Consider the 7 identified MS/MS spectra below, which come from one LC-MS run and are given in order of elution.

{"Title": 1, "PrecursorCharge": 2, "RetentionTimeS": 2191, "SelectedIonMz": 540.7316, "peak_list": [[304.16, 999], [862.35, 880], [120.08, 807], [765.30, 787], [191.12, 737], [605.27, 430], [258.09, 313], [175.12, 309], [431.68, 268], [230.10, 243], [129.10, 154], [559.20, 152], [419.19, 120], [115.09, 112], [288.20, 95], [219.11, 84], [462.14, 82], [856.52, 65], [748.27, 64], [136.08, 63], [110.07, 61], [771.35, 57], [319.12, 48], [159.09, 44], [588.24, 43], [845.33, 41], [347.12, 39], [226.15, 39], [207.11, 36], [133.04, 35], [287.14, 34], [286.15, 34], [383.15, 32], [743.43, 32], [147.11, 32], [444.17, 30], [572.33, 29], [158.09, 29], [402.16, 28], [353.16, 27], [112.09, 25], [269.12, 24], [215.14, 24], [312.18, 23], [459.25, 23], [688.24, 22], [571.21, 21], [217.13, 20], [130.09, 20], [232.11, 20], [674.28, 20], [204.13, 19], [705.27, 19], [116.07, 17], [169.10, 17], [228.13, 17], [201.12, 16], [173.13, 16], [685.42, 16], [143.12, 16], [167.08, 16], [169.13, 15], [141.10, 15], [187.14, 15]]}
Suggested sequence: AFPC[Carbamidomethyl]WDER
P(correct): 99%
Other possibilities: n/a
Molecular formula: C48H65N13O14S; Bond coverage: 6 of 7
Ions assigned: 112.09 -> immonium R-NH3, 120.08 -> immonium F, 133.04 -> immonium C(cam), 158.09 -> y1-NH3, 159.09 -> immonium W, 175.12 -> y1, 191.12 -> a2, 219.11 -> b2, 230.10 -> PC[Carbamidomethyl]-CO internal, 258.09 -> PC[Carbamidomethyl] internal, 286.15 -> y2-H2O, 287.14 -> y2-NH3, 304.16 -> y2, 319.12 -> C[Carbamidomethyl]W-CO internal, 347.12 -> C[Carbamidomethyl]W internal, 383.15 -> y5(2+), 402.16 -> y3-NH3, 419.19 -> y3, 431.68 -> y6(2+), 444.17 -> PC[Carbamidomethyl]W internal, 462.14 -> C[Carbamidomethyl]WD internal, 559.20 -> PC[Carbamidomethyl]WD internal, 588.24 -> y4-NH3, 605.27 -> y4, 688.24 -> PC[Carbamidomethyl]WDE internal, 748.27 -> y5-NH3, 765.30 -> y5, 845.33 -> y6-NH3, 862.35 -> y6

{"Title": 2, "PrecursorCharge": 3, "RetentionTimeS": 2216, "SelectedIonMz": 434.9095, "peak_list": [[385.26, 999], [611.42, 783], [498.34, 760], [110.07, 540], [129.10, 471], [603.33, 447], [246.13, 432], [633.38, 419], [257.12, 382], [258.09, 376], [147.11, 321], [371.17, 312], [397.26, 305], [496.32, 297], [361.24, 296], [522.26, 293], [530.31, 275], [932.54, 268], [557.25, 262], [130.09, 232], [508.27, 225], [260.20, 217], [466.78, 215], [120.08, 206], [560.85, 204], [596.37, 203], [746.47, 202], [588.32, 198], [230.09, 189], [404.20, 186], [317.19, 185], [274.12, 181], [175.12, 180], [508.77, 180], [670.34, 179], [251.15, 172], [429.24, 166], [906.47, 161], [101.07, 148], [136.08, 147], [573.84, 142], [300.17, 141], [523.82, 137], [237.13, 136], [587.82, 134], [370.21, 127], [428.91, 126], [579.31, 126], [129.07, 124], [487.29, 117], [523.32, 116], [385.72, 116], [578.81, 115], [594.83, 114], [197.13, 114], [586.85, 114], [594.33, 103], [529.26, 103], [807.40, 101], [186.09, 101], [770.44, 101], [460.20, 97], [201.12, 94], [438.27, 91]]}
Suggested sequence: PC[Carbamidomethyl]IWIHVHLK
P(correct): 99%
Other possibilities: n/a
Molecular formula: C62H95N17O12S; Bond coverage: 9 of 9
Ions assigned: 110.07 -> immonium H, 129.10 -> y1-H2O, 130.09 -> y1-NH3, 147.11 -> y1, 230.09 -> a2, 237.13 -> HV internal, 246.13 -> C[Carbamidomethyl]I-CO internal, 251.15 -> IH internal, 258.09 -> b2, 260.20 -> y2, 274.12 -> C[Carbamidomethyl]I internal, 300.17 -> IW internal, 317.19 -> y5(2+), 371.17 -> b3, 397.26 -> y3, 404.20 -> b6(2+), 428.91 -> parent-H2O(3+), 429.24 -> parent-H2O(3+) 13C, 460.20 -> C[Carbamidomethyl]IW internal, 466.78 -> y7(2+), 496.32 -> y4, 522.26 -> b8(2+), 523.32 -> y8(2+), 523.82 -> y8(2+) 13C, 529.26 -> a4, 557.25 -> b4, 578.81 -> b9(2+), 594.83 -> y9-NH3(2+), 603.33 -> y9(2+), 633.38 -> y5, 670.34 -> b5, 746.47 -> y6, 807.40 -> b6, 906.47 -> b7, 932.54 -> y7

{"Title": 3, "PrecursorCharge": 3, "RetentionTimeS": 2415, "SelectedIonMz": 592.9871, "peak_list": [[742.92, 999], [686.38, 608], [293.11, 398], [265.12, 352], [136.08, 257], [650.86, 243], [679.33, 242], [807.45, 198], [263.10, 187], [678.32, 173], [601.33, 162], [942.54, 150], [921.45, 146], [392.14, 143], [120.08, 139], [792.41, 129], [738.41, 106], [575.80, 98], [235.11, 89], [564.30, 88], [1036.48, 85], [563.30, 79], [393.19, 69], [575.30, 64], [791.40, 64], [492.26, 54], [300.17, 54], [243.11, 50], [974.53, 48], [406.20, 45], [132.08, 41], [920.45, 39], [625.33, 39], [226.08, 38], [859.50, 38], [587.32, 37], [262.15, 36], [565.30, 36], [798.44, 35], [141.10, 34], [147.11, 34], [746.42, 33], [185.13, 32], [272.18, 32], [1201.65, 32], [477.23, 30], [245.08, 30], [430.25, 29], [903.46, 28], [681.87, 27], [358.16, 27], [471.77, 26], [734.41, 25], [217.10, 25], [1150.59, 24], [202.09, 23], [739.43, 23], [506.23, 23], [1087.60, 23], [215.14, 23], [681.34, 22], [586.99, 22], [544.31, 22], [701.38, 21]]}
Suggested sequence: YEIAVNLDLSERQVK
P(correct): 99%
Other possibilities: n/a
Molecular formula: C78H129N21O26; Bond coverage: 10 of 14
Ions assigned: 136.08 -> immonium Y, 147.11 -> y1, 185.13 -> IA internal, 265.12 -> a2, 293.11 -> b2, 406.20 -> b3, 430.25 -> y7(2+), 477.23 -> b4, 544.31 -> y9(2+), 587.32 -> parent-NH3(3+), 601.33 -> y10(2+), 650.86 -> y11(2+), 686.38 -> y12(2+), 734.41 -> y13-NH3(2+), 742.92 -> y13(2+), 746.42 -> y6, 798.44 -> y14-H2O(2+), 807.45 -> y14(2+), 859.50 -> y7, 974.53 -> y8, 1087.60 -> y9, 1201.65 -> y10
Apparently also in the isolation window: FDELDAVMSR/2 at m/z 591.78, with 262.15 -> y2, 263.10 -> b2, 392.14 -> b3, 393.19 -> y3, 492.26 -> y4, 563.30 -> y5, 678.32 -> y6, 791.40 -> y7, 920.45 -> y8

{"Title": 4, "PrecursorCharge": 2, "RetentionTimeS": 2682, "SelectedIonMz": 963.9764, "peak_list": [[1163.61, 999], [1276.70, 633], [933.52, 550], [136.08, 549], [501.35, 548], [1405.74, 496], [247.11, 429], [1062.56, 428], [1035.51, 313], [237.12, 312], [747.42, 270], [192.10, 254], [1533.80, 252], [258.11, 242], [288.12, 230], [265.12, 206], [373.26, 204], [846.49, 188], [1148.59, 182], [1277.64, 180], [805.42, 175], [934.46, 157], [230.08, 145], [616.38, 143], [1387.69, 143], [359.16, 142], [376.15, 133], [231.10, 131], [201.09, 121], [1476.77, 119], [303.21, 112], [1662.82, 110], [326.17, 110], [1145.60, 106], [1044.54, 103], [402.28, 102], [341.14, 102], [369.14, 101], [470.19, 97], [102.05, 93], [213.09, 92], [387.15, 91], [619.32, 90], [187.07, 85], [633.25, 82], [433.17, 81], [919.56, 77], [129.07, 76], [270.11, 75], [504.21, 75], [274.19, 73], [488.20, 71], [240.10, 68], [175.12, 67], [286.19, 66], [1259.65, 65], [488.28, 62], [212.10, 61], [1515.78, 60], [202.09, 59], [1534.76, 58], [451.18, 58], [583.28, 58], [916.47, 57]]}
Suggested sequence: YTEGAELTESVMDVVRK
P(correct): 99%
Other possibilities: n/a
Molecular formula: C82H135N21O30S; Bond coverage: 14 of 16
Ions assigned: 102.05 -> immonium E, 129.07 -> GA internal, 136.08 -> immonium Y, 187.07 -> EG internal, 201.09 -> AE internal, 213.09 -> TE-H2O internal, 231.10 -> TE internal, 237.12 -> a2, 240.10 -> EGA-H2O internal, 247.11 -> b2-H2O, 258.11 -> EGA internal, 265.12 -> b2, 270.11 -> TEG-H2O internal, 286.19 -> y2-NH3, 288.12 -> TEG internal, 303.21 -> y2, 359.16 -> TEGA internal, 376.15 -> b3-H2O, 387.15 -> EGAE internal, 402.28 -> y3, 433.17 -> b4-H2O, 451.18 -> b4, 501.35 -> y4, 504.21 -> b5-H2O, 616.38 -> y5, 633.25 -> b6-H2O, 747.42 -> y6, 846.49 -> y7, 933.52 -> y8, 1044.54 -> y9-H2O, 1062.56 -> y9, 1145.60 -> y10-H2O, 1163.61 -> y10, 1276.70 -> y11, 1405.74 -> y12, 1476.77 -> y13, 1515.78 -> y14-H2O, 1533.80 -> y14, 1662.82 -> y15

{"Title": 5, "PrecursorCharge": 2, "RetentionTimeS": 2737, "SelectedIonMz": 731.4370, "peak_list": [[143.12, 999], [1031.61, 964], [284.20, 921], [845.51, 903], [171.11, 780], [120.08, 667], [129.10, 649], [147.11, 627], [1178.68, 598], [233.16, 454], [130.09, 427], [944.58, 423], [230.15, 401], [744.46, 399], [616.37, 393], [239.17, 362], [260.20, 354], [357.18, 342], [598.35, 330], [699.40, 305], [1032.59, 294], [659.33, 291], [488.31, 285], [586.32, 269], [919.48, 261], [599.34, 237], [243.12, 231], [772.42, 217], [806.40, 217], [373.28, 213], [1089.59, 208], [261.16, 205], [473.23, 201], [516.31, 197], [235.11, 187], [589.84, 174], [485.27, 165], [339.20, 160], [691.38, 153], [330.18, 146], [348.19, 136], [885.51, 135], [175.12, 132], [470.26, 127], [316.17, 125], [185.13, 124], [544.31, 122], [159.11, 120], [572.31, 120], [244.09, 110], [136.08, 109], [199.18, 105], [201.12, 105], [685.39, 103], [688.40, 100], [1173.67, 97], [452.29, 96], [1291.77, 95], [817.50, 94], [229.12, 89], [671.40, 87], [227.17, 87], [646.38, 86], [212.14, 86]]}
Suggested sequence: GLLFSVTKQDLLK
P(correct): 99%
Other possibilities: n/a
Molecular formula: C68H116N16O19; Bond coverage: 11 of 12
Ions assigned: 120.08 -> immonium F, 129.10 -> y1-H2O, 130.09 -> y1-NH3, 143.12 -> a2, 147.11 -> y1, 171.11 -> b2, 199.18 -> LL-CO internal, 201.12 -> VT internal, 212.14 -> TK-H2O internal, 227.17 -> LL internal, 229.12 -> DL internal, 230.15 -> TK internal, 233.16 -> LF-CO internal, 235.11 -> FS internal, 244.09 -> QD internal, 260.20 -> y2, 261.16 -> LF internal, 284.20 -> b3, 330.18 -> LFS-H2O internal, 348.19 -> LFS internal, 357.18 -> QDL internal, 373.28 -> y3, 485.27 -> KQDL internal, 488.31 -> y4, 516.31 -> y9(2+), 589.84 -> y10(2+), 598.35 -> y5-H2O, 599.34 -> y5-NH3, 616.37 -> y5, 646.38 -> y11(2+), 744.46 -> y6, 845.51 -> y7, 944.58 -> y8, 1031.61 -> y9, 1089.59 -> b10, 1178.68 -> y10, 1291.77 -> y11

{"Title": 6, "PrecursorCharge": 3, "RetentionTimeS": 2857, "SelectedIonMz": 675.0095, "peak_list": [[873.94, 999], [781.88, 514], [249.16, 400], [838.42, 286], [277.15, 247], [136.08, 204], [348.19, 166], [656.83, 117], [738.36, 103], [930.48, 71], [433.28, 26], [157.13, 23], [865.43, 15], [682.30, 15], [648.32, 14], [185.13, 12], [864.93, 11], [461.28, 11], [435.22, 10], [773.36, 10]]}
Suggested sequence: YLAISYPLRYTSMMTGR
P(correct): 90%
Other possibilities: n/a
Molecular formula: C91H143N23O25S2; Bond coverage: 7 of 16
Ions assigned: 136.08 -> immonium Y, 157.13 -> LA-CO internal, 185.13 -> LA internal, 249.16 -> a2, 277.15 -> b2, 348.19 -> b3, 433.28 -> a4, 435.22 -> AISY internal, 461.28 -> b4, 648.32 -> y11-NH3(2+), 656.83 -> y11(2+), 682.30 -> y6, 738.36 -> y12(2+), 773.36 -> y13-NH3(2+), 781.88 -> y13(2+), 838.42 -> y14(2+), 864.93 -> y15-H2O(2+), 865.43 -> y15-H2O(2+) 13C, 873.94 -> y15(2+), 930.48 -> y16(2+)

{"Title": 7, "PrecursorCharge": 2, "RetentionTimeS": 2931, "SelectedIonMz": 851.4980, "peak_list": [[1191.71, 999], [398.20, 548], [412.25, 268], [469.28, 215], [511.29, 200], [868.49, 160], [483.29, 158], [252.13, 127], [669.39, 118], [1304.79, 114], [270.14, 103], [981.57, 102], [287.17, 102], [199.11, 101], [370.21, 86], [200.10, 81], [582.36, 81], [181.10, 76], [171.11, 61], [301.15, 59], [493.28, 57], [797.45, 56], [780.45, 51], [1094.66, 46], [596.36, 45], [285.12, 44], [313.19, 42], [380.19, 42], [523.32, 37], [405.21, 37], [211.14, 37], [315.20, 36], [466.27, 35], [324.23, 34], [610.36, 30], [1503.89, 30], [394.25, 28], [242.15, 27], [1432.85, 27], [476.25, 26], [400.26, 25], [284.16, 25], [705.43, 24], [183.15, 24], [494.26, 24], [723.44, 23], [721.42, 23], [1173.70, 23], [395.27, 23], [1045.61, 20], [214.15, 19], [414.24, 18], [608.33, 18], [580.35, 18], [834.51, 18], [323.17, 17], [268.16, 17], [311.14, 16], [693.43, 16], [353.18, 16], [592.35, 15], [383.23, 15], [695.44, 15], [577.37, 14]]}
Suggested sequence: PTAQLPLLAQSLGPPAK
P(correct): 99%
Other possibilities: n/a
Molecular formula: C78H132N20O22; Bond coverage: 13 of 16
Ions assigned: 171.11 -> a2, 181.10 -> b2-H2O, 183.15 -> LP-CO internal, 199.11 -> b2, 200.10 -> AQ internal, 211.14 -> LP internal, 242.15 -> a3, 252.13 -> b3-H2O, 268.16 -> LGP internal, 270.14 -> b3, 301.15 -> TAQ internal, 313.19 -> AQL internal, 315.20 -> y3, 323.17 -> GPPA internal, 324.23 -> LPL internal, 370.21 -> a4, 380.19 -> b4-H2O, 394.25 -> y4-H2O, 395.27 -> PLLA internal, 398.20 -> b4, 412.25 -> y4, 414.24 -> TAQL internal, 469.28 -> y5, 483.29 -> a5, 493.28 -> b5-H2O, 494.26 -> b5-NH3, 511.29 -> b5, 523.32 -> PLLAQ internal, 580.35 -> a6, 582.36 -> y6, 596.36 -> y12(2+), 608.33 -> b6, 610.36 -> PLLAQS internal, 669.39 -> y7, 693.43 -> a7, 721.42 -> b7, 797.45 -> y8, 834.51 -> b8, 868.49 -> y9, 981.57 -> y10, 1094.66 -> y11, 1173.70 -> y12-H2O, 1191.71 -> y12, 1304.79 -> y13, 1432.85 -> y14, 1503.89 -> y15

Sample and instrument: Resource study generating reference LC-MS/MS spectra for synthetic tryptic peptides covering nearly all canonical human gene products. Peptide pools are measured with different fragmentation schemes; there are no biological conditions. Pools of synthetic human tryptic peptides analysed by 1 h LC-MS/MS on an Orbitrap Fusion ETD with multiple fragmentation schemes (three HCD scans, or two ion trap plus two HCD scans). Conditions of this sample: run type: standard. The peptide ions were fragmented by HCD. No biological sample was used; the peptides were synthesised.